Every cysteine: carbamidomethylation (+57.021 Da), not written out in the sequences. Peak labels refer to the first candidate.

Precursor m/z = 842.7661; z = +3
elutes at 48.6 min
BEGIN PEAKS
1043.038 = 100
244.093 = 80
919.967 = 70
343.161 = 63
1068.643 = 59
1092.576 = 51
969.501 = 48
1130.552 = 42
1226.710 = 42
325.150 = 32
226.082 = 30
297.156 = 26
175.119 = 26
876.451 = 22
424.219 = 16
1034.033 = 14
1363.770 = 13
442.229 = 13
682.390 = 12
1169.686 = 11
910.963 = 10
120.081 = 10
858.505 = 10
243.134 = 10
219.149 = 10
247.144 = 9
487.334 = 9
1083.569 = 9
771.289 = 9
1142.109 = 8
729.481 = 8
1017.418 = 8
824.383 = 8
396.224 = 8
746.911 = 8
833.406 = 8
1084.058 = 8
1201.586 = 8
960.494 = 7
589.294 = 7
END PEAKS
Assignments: 175.119 y1 | 487.334 y4 | 858.505 y7 | 1068.643 y9 | 1169.686 y10 | 1226.710 y11 | 1363.770 y12 | 682.390 y12 2+ | 746.911 y13 2+ | 876.451 y16 2+ | 919.967 y17 2+ | 969.501 y18 2+ | 1043.038 y19 2+ | 1092.576 y20 2+ | 1142.109 y21 2+ | 244.093 b2 | 343.161 b3 | 442.229 b4 | 589.294 b5 | 910.963 y17-H2O 2+ | 960.494 y18-H2O 2+ | 1034.033 y19-H2O 2+ | 1083.569 y20-H2O 2+ | 1084.058 y20-NH3 2+ | 226.082 b2-H2O | 325.150 b3-H2O | 424.219 b4-H2O | 219.149 internal VF-CO | 243.134 internal IE | 247.144 internal VF | 120.081 imm. F
Best hit: ENVVFVSGSDEHGTPIEIEAIKR (almost certain)
Mods: none
Monoisotopic mass: 2525.2762 Da
Mass error: +0.1 ppm
Matched intensity: 87%
Cleavages seen: 14 of 22
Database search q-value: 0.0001
Measured neutral mass: 2525.276 Da
Residues the ladder does not order: E1-N2, G8-D10, P15-I16, E17-E19, A20-K22

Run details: Sample details: organism: Metallosphaera javensis; material: whole cells; treatment: none (host monoculture). The proteins underwent trypsin digestion. For these measurements the instrument was Orbitrap Exploris 480 and fragmentation was done by HCD.